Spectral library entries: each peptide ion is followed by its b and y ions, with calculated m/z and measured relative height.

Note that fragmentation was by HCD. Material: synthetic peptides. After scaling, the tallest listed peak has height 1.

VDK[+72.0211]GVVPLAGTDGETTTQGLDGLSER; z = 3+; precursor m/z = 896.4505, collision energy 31
175.119(0.897) (y1)
252.642(0.071) (y4++)
304.162(0.090) (y2)
391.194(0.302) (y3)
395.209(0.072) (y7++)
415.219(0.552) (b3)
472.240(0.560) (b4)
476.279(0.011) (b9++)
487.749(0.081) (y9++)
504.278(0.222) (y4)
538.273(0.013) (y10++)
561.299(1.000) (y5)
571.309(0.899) (b5)
670.377(0.526) (b6)
676.326(0.919) (y6)
789.410(0.234) (y7)
840.390(0.086) (y16++)
846.432(0.916) (y8)
857.431(0.026) (b17++)
880.514(0.104) (b8)
960.961(0.053) (y19++)
974.490(0.467) (y9)
1006.513(0.051) (b20++)
1009.487(0.281) (y20++)
1059.021(0.013) (y21++)
1075.538(0.269) (y10)
1092.537(0.072) (b22++)
1176.585(0.171) (y11)
1192.595(0.196) (b24++)
1224.647(0.013) (b12)
1277.633(0.213) (y12)
1281.668(0.034) (b13)
1410.711(0.025) (b14)
1463.697(0.075) (y14)
1511.759(0.060) (b15)
1612.807(0.036) (b16)
1807.830(0.064) (y18)
1920.915(0.019) (y19)

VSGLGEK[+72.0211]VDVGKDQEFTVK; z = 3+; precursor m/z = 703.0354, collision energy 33
147.113(0.364) (y1)
187.108(0.412) (b2)
244.129(0.328) (b3)
246.181(0.173) (y2)
347.229(0.226) (y3)
494.297(0.179) (y4)
497.764(0.048) (y8++)
526.275(0.038) (y9++)
557.293(0.083) (b11++)
575.809(0.103) (y10++)
633.322(0.126) (y11++)
682.856(0.176) (y12++)
743.393(0.063) (b7)
751.398(0.183) (y6)
782.914(0.384) (y13++)
847.436(0.124) (y14++)
866.425(0.311) (y7)
875.947(1.000) (y15++)
932.489(0.113) (y16++)
957.489(0.053) (b9)
960.999(0.435) (y17++)
994.520(0.135) (y8)
1004.515(0.537) (y18++)
1051.542(0.828) (y9)
1150.610(0.356) (y10)
1265.637(0.772) (y11)
1364.706(0.418) (y12)
1564.822(0.070) (y13)

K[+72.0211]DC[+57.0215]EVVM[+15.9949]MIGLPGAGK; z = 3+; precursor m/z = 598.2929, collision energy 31
147.113(0.073) (y1)
204.134(0.035) (y2)
215.126(0.047) (y5++)
275.171(0.008) (y3)
316.150(0.067) (b2)
332.193(0.018) (y4)
429.246(0.330) (y5)
542.330(0.031) (y6)
545.293(0.018) (y11++)
597.764(0.013) (b9++)
599.351(1.000) (y7)
605.224(0.005) (b4)
704.292(0.002) (b5)
712.435(0.077) (y8)
759.854(0.002) (b13++)
843.476(0.045) (y9)
950.396(0.001) (b7)
990.511(0.011) (y10)

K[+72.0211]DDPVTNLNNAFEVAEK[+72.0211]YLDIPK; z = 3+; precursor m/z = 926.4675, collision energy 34
147.113(0.156) (y1)
244.166(1.000) (y2)
316.150(0.143) (b2)
357.250(0.170) (y3)
431.177(0.333) (b3)
472.277(0.180) (y4)
528.230(0.067) (b4)
585.361(0.109) (y5)
592.283(0.208) (b10++)
627.298(0.266) (b5)
627.802(0.290) (b11++)
728.346(0.095) (b6)
748.424(0.179) (y6)
842.389(0.194) (b7)
948.540(0.119) (y7)
955.473(0.163) (b8)
1069.516(0.069) (b9)
1077.583(0.154) (y8)
1148.620(0.292) (y9)
1183.559(0.034) (b10)
1247.688(0.116) (y10)
1254.596(0.097) (b11)
1376.731(0.102) (y11)
1523.799(0.077) (y12)
1530.707(0.026) (b13)
1822.922(0.019) (y15)

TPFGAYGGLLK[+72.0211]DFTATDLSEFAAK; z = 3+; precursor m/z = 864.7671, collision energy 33
145.097(0.090) (y3++)
147.113(0.192) (y1)
199.108(0.100) (b2)
218.150(0.269) (y2)
289.187(0.338) (y3)
346.176(0.097) (b3)
403.198(0.140) (b4)
436.255(0.518) (y4)
474.235(0.321) (b5)
565.298(0.246) (y5)
589.316(0.075) (b11++)
637.298(0.245) (b6)
646.830(0.025) (b12++)
652.330(0.551) (y6)
694.320(0.083) (b7)
708.338(0.008) (y13++)
720.364(0.023) (b13++)
751.341(0.266) (b8)
765.414(0.443) (y7)
770.888(0.087) (b14++)
806.406(0.021) (b15++)
808.396(0.010) (y14++)
856.930(0.011) (b16++)
864.425(0.861) (b9)
880.441(0.513) (y8)
977.509(0.831) (b10)
978.502(0.456) (y18++)
981.489(1.000) (y9)
1052.526(0.903) (y10)
1095.552(0.018) (y20++)
1153.573(0.652) (y11)
1177.625(0.179) (b11)
1292.652(0.461) (b12)
1300.642(0.196) (y12)
1415.669(0.286) (y13)
1439.721(0.032) (b13)
1615.785(0.040) (y14)

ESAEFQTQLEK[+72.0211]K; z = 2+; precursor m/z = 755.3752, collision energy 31
147.113(0.406) (y1)
217.082(0.224) (b2)
288.119(0.416) (b3)
347.229(0.808) (y2)
417.162(0.230) (b4)
476.271(0.450) (y3)
547.298(0.061) (y8++)
564.230(0.056) (b5)
589.356(0.446) (y4)
611.819(0.012) (y9++)
692.289(0.024) (b6)
717.414(0.228) (y5)
793.336(0.011) (b7)
818.462(1.000) (y6)
946.520(0.599) (y7)
1034.479(0.018) (b9)
1093.589(0.634) (y8)
1163.521(0.017) (b10)
1222.631(0.177) (y9)
1293.668(0.161) (y10)
1380.701(0.021) (y11)

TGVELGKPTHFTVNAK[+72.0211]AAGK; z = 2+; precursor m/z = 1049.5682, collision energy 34
147.113(0.210) (y1)
159.076(0.117) (b2)
204.134(0.380) (y2)
258.145(0.388) (b3)
275.171(0.470) (y3)
346.208(0.458) (y4)
387.187(0.675) (b4)
500.271(0.221) (b5)
546.325(0.186) (y5)
617.362(0.167) (y6)
685.388(0.100) (b7)
731.405(0.165) (y7)
741.391(0.135) (b14++)
771.425(0.146) (y14++)
776.910(0.113) (b15++)
856.478(0.125) (y16++)
876.968(0.142) (b16++)
912.486(0.099) (b17++)
931.521(0.106) (y9)
1078.589(0.195) (y10)
1167.616(0.132) (b11)
1215.648(0.153) (y11)
1268.663(0.108) (b12)
1367.732(0.186) (b13)
1413.749(1.000) (y13)
1552.812(0.133) (b15)
1823.965(0.092) (b17)

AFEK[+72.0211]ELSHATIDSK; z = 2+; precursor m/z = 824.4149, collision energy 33
147.113(0.222) (y1)
219.113(0.414) (b2)
234.145(1.000) (y2)
348.155(0.085) (b3)
349.172(0.417) (y3)
386.203(0.017) (y7++)
462.256(0.133) (y4)
543.267(0.019) (b9++)
548.271(0.181) (b4)
563.304(0.260) (y5)
593.791(0.019) (b10++)
634.341(0.298) (y6)
650.841(0.195) (y11++)
677.314(0.167) (b5)
715.362(0.155) (y12++)
771.400(0.317) (y7)
788.896(0.089) (y13++)
790.398(0.046) (b6)
858.432(0.450) (y8)
877.430(0.065) (b7)
971.516(0.395) (y9)
1014.489(0.125) (b8)
1085.526(0.212) (b9)
1100.558(0.533) (y10)
1186.574(0.176) (b10)
1299.658(0.053) (b11)
1300.674(0.306) (y11)
1414.685(0.291) (b12)
1429.717(0.197) (y12)
1501.717(0.034) (b13)

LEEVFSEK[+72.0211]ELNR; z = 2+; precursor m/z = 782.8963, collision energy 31
175.119(0.290) (y1)
243.134(0.793) (b2)
289.162(0.110) (y2)
372.177(0.739) (b3)
402.246(0.108) (y3)
471.245(0.124) (b4)
531.289(0.128) (y4)
582.277(0.041) (b9++)
618.313(0.014) (b5)
705.345(0.019) (b6)
731.405(0.310) (y5)
860.447(0.166) (y6)
947.479(0.721) (y7)
1034.504(0.024) (b8)
1094.548(1.000) (y8)
1193.616(0.274) (y9)
1322.659(0.224) (y10)
1451.701(0.039) (y11)

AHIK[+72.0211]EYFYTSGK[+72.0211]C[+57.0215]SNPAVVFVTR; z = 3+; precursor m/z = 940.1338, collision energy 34
175.119(0.159) (y1)
209.103(0.116) (b2)
276.167(0.068) (y2)
322.187(0.089) (b3)
375.235(0.091) (y3)
444.769(0.085) (y8++)
522.303(0.369) (y4)
621.372(0.305) (y5)
651.346(0.176) (b5)
720.440(0.160) (y6)
791.477(0.083) (y7)
814.409(0.215) (b6)
888.530(1.000) (y8)
961.478(0.312) (b7)
1002.573(0.218) (y9)
1089.605(0.322) (y10)
1124.541(0.184) (b8)
1225.589(0.070) (b9)
1312.621(0.045) (b10)
1369.642(0.063) (b11)
1569.758(0.039) (b12)

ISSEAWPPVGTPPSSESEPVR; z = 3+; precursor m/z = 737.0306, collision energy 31
175.119(0.275) (y1)
186.124(0.008) (y3++)
201.123(0.148) (b2)
274.187(0.003) (y2)
371.240(0.075) (y3)
417.198(0.020) (b4)
445.714(0.002) (y8++)
488.235(0.023) (b5)
542.767(1.000) (y10++)
587.315(0.043) (y5)
621.802(0.004) (y12++)
674.314(0.064) (b6)
716.357(0.034) (y6)
719.862(0.033) (y14++)
768.389(0.685) (y15++)
771.367(0.040) (b7)
803.389(0.075) (y7)
868.420(0.009) (b8)
890.421(0.117) (y8)
967.488(0.017) (b9)
987.474(0.375) (y9)
1024.510(0.006) (b10)
1048.500(0.028) (y20++)
1084.527(0.276) (y10)
1125.557(0.027) (b11)
1242.596(0.050) (y12)
1341.664(0.009) (y13)
1438.717(0.019) (y14)
1535.770(0.003) (y15)

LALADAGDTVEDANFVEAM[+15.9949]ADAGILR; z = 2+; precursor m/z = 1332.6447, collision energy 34
175.119(0.479) (y1)
185.128(0.604) (b2)
288.203(0.309) (y2)
298.213(0.301) (b3)
369.250(0.099) (b4)
458.309(0.170) (y4)
484.277(0.124) (b5)
529.346(1.000) (y5)
644.373(0.143) (y6)
715.410(0.314) (y7)
727.362(0.111) (b8)
862.445(0.263) (y8)
933.482(0.275) (y9)
1062.525(0.547) (y10)
1161.593(0.377) (y11)
1308.662(0.244) (y12)
1422.705(0.199) (y13)
1608.769(0.226) (y15)
1737.811(0.161) (y16)
1836.880(0.129) (y17)

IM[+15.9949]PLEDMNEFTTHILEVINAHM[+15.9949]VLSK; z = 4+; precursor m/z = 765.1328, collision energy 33
147.113(0.139) (y1)
234.145(0.237) (y2)
261.127(1.000) (b2)
347.229(0.143) (y3)
358.180(0.038) (b3)
365.699(0.048) (y6++)
401.218(0.046) (y7++)
446.297(0.136) (y4)
458.239(0.055) (y8++)
471.264(0.028) (b4)
514.781(0.039) (y9++)
540.636(0.027) (y14+++)
564.316(0.026) (y10++)
593.333(0.209) (y5)
600.306(0.073) (b5)
685.379(0.051) (y12++)
715.333(0.201) (b6)
730.392(0.229) (y6)
738.053(0.036) (y19+++)
741.921(0.046) (y13++)
781.733(0.027) (y20+++)
801.429(0.168) (y7)
810.451(0.095) (y14++)
822.399(0.029) (b21+++)
860.974(0.041) (y15++)
863.089(0.048) (y22+++)
900.784(0.032) (y23+++)
911.498(0.109) (y16++)
915.472(0.376) (y8)
933.135(0.175) (y24+++)
985.032(0.110) (y17++)
1028.556(0.256) (y9)
1049.554(0.065) (y18++)
1089.459(0.037) (b9)
1106.575(0.083) (y19++)
1127.624(0.169) (y10)
1172.095(0.067) (y20++)
1229.609(0.110) (y21++)
1256.667(0.194) (y11)
1294.130(0.152) (y22++)
1350.672(0.070) (y23++)
1369.751(0.300) (y12)
1482.835(0.103) (y13)

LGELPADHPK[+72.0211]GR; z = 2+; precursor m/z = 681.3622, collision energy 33
171.113(0.216) (b2)
175.119(0.028) (y1)
232.140(0.028) (y2)
300.155(0.591) (b3)
391.201(0.025) (y6++)
413.239(0.058) (b4)
426.720(0.036) (y7++)
432.257(0.016) (y3)
475.246(0.648) (y8++)
510.292(0.004) (b5)
529.309(0.309) (y4)
531.788(0.121) (y9++)
581.329(0.005) (b6)
596.309(0.007) (y10++)
624.820(0.038) (y11++)
666.368(0.436) (y5)
696.356(0.012) (b7)
781.395(0.086) (y6)
833.415(0.038) (b8)
852.432(0.106) (y7)
949.485(1.000) (y8)
1062.569(0.042) (y9)
1130.584(0.007) (b10)
1187.605(0.004) (b11)
1248.633(0.019) (y11)